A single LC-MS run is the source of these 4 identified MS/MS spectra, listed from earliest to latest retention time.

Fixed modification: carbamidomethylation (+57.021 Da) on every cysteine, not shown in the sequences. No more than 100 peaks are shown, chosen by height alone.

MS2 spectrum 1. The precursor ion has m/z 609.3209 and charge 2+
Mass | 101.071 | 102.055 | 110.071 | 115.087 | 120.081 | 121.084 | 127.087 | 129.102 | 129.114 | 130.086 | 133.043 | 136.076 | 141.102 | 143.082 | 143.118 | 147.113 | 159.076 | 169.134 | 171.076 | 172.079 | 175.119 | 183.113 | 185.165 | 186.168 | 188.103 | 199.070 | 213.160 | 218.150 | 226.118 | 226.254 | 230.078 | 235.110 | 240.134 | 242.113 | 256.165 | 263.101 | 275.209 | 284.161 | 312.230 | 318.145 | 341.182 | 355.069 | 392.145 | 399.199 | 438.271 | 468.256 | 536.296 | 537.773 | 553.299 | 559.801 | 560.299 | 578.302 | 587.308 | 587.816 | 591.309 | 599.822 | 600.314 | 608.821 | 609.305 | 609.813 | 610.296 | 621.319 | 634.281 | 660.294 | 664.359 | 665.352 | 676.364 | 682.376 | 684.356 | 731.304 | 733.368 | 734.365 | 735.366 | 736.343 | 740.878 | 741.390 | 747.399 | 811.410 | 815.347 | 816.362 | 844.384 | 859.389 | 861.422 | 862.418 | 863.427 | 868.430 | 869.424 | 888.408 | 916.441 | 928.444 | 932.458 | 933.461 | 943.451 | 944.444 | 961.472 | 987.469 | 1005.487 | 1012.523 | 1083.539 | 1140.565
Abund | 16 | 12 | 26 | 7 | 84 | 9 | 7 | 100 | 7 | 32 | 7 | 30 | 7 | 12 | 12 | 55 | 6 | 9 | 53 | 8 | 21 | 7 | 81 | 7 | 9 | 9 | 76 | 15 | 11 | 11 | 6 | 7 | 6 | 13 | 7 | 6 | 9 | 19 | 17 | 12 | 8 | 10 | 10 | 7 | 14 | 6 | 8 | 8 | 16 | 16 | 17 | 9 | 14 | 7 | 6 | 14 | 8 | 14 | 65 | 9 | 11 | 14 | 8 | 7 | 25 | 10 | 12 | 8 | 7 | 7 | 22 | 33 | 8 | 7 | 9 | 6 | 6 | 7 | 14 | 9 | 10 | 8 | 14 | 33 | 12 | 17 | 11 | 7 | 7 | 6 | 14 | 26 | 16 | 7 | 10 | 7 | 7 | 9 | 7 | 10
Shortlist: {"VLVLDTDYKK with an aluminium ion in place of three protons (+23.958 Da); the site is not settled": "90%"}
Protein: Beta-lactoglobulin (LGB, P02754)
Position in protein: 108-117
Peak assignments:
129.10  y(1)-H2O
185.17  a(2)
213.16  b(2)
147.11  y(1)
130.09  y(1)-NH3
136.08  Imm-Y
312.23  b(3)
553.30  y(4)
943.45  b(8)
438.27  y(3)
665.35  b(6)
275.21  y(2)
600.31  precursor-H2O++
1005.49  y(8)
186.17  a(2) M+1
987.47  y(8)-H2O
888.41  y(7)-H2O

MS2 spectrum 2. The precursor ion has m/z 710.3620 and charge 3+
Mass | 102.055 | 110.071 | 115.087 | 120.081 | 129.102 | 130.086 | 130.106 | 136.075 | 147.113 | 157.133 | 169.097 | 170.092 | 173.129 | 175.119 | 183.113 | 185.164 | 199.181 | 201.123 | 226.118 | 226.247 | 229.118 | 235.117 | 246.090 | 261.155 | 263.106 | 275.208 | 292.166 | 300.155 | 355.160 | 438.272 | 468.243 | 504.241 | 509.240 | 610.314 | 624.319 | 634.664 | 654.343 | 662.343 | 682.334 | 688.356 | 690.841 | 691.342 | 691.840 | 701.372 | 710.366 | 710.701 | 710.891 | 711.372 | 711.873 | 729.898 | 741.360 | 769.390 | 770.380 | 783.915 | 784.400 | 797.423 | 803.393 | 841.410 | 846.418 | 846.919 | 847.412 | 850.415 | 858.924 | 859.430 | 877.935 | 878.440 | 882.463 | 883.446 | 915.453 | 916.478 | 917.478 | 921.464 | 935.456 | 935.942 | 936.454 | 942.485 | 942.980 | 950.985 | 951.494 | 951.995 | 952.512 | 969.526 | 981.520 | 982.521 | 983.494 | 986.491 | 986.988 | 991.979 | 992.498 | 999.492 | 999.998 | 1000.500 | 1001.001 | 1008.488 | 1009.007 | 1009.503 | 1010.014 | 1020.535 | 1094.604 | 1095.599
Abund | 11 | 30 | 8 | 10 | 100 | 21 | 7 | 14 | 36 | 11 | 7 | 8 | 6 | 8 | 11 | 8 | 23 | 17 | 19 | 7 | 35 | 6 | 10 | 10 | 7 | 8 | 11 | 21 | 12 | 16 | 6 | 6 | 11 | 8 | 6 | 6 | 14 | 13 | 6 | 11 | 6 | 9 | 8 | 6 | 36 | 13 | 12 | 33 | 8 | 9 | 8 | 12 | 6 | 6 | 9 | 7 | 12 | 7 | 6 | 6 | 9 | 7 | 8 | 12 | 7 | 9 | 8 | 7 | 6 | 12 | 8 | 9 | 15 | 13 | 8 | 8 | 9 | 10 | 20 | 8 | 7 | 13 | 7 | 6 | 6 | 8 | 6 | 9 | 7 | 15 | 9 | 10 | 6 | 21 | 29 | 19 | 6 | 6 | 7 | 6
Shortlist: {"IDALNENKVLVLDTDYKK and a calcium ion in place of two protons (+37.947 Da), position not fixed by the fragments": "90%"}
Protein: Beta-lactoglobulin (LGB, P02754)
Position in protein: 100-117
Peak assignments:
129.10  y(1)-H2O
147.11  y(1)
710.37  precursor+++
229.12  b(2)
130.09  y(1)-NH3
1008.49  y(17)++
300.16  b(3)
951.49  y(16)++ M+1
201.12  a(2)
438.27  y(3)
999.49  y(17)-H2O++
654.34  y(5)
136.08  Imm-Y
710.70  precursor+++ M+1
859.43  y(14)++ M+1
509.24  b(9)-H2O++
950.99  y(16)++
1000.50  y(17)-H2O++ M+2
991.98  b(17)++
1000.00  y(17)-H2O++ M+1
942.98  y(16)-NH3++ M+1
275.21  y(2)
858.92  y(14)++
882.46  y(7)
942.49  y(16)-NH3++
952.00  y(16)++ M+2
981.52  y(8)
130.11  y(1)-H2O M+1
1094.60  y(9)
850.42  y(14)-NH3++
982.52  y(8) M+1
1001.00  y(17)-H2O++ M+3
846.92  b(15)++ M+1
915.45  y(15)++
624.32  b(11)++
846.42  b(15)++
1095.60  y(9) M+1
983.49  b(17)-NH3++

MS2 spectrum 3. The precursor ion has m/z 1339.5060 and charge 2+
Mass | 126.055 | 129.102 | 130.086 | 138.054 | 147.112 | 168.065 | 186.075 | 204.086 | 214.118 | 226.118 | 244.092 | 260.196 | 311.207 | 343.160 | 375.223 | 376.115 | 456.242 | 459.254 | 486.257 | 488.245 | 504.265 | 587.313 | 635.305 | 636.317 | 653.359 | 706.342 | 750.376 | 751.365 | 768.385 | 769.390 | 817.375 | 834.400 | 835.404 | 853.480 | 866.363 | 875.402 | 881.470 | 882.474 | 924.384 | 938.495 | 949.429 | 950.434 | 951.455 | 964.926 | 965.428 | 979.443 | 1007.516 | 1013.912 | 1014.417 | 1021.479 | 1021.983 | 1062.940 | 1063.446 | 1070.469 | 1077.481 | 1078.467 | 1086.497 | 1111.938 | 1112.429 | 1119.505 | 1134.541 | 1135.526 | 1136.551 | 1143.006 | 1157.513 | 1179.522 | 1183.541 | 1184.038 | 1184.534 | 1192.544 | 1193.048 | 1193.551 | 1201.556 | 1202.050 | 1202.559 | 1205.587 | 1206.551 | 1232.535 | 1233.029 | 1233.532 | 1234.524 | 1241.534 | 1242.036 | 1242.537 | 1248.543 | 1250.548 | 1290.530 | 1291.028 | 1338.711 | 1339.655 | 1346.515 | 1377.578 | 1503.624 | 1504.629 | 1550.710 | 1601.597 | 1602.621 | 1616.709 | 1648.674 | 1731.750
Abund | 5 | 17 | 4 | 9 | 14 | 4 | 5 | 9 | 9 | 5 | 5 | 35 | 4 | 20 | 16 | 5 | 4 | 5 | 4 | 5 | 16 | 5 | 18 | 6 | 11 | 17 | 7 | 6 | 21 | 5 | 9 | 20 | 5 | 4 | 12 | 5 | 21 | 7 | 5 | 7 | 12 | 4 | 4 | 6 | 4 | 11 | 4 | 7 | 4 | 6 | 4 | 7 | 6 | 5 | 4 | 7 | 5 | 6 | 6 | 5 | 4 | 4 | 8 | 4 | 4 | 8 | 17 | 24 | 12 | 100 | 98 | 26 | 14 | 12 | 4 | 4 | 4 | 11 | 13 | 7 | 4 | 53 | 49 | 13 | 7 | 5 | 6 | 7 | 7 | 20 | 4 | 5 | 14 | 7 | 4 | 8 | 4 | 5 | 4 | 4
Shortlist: {"VNELS[Phospho]KDIGS[Phospho]ES[Phospho]TEDQAMEDIK": "85%"}
Bond coverage: 16 of 21
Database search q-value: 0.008
Protein: Alpha-S1-casein (CSN1S1, P02662)
Position in protein: 52-73
Peak assignments:
260.20  y(2)
768.39  b(7)-H3PO4
881.47  b(8)-H3PO4
343.16  b(3)
834.40  y(7)
635.31  y(5)
129.10  y(1)-H2O
706.34  y(6)
504.27  y(4)
375.22  y(3)
147.11  y(1)
866.36  b(7)
949.43  y(8)
653.36  b(6)-H3PO4
979.44  b(8)
214.12  b(2)
817.38  y(7)-NH3
1601.60  y(14)-H3PO4
1179.52  y(10)
882.47  b(8)-H3PO4 M+1
1291.03  precursor-H3PO4++ M+1
1248.54  y(11)-H3PO4
938.50  b(9)-H3PO4
1078.47  y(9)
1290.53  precursor-H3PO4++
769.39  b(7)-H3PO4 M+1
835.40  y(7) M+1
1377.58  y(12)-H3PO4
376.12  int MED
456.24  b(4)
951.46  a(8)
950.43  y(8) M+1
486.26  y(4)-H2O
130.09  y(1)-NH3
1346.52  y(11)

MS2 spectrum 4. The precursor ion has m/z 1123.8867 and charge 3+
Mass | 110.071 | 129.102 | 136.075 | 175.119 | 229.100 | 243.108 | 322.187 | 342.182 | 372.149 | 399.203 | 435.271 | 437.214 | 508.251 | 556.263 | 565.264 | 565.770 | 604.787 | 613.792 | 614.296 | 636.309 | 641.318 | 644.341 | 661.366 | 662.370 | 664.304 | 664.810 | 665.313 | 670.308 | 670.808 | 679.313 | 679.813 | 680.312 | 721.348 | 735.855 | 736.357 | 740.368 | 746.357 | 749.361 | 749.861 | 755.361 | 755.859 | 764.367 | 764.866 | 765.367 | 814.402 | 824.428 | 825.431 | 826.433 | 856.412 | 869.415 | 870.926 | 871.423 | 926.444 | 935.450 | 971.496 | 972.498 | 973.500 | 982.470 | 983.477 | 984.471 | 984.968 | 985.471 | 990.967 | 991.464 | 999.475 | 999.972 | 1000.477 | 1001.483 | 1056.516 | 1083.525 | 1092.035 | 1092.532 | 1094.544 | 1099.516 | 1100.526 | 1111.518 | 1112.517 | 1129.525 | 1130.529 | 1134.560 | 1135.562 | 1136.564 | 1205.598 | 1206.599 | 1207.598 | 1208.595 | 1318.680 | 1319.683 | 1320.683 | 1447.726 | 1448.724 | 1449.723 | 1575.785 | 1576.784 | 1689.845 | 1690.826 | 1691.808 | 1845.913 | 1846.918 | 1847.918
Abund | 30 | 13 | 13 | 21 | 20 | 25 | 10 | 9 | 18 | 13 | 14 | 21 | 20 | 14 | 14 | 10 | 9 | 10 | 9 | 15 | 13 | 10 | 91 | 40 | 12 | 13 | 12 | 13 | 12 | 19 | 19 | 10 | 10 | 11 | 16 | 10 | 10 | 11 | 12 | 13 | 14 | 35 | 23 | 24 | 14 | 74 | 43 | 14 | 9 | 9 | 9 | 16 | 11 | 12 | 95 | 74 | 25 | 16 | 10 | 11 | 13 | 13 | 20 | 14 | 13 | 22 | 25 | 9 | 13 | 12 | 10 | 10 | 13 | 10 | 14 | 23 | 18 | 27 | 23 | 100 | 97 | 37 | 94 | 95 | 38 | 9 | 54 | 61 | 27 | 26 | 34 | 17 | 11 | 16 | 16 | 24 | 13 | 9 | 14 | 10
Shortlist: {"EGIHAQQK[Hex]EPMIGVNQELAYFYPELFR": "90%"}
Bond coverage: 16 of 26
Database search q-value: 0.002
Protein: Alpha-S1-casein (CSN1S1, P02662)
Position in protein: 140-166
Peak assignments:
1134.56  y(8)
1135.56  y(8) M+1
971.50  y(7)
1206.60  y(9) M+1
1205.60  y(9)
661.37  y(5)
972.50  y(7) M+1
824.43  y(6)
1319.68  y(10) M+1
1318.68  y(10)
825.43  y(6) M+1
662.37  y(5) M+1
1207.60  y(9) M+2
1136.56  y(8) M+2
764.37  b(7)
1448.72  y(11) M+1
110.07  Imm-H
1320.68  y(10) M+2
1447.73  y(11)
973.50  y(7) M+2
243.11  int NQ
765.37  b(7) M+1
437.21  b(4)
175.12  y(1)
508.25  b(5)
229.10  int PM
372.15  int NQE
1449.72  y(11) M+2
1576.78  y(12) M+1
636.31  b(6)
1846.92  y(15) M+1
435.27  y(3)
826.43  y(6) M+2
136.08  Imm-Y
399.20  int PMIG
1575.79  y(12)
746.36  b(7)-H2O
322.19  y(2)
1847.92  y(15) M+2
644.34  y(5)-NH3
342.18  int PMI
1208.60  y(9) M+3
1845.91  y(15)

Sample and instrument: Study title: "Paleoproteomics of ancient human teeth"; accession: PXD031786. Sample organism: Homo sapiens. Metaproteomes of ancient human teeth from historic sites were characterised by shotgun proteomics to identify human and microbial proteins and their origins. Several teeth were each analysed as multiple sub-samples, using an iterative database search strategy. Proteins were proteolysed with trypsin. Recorded on Orbitrap Exploris 480.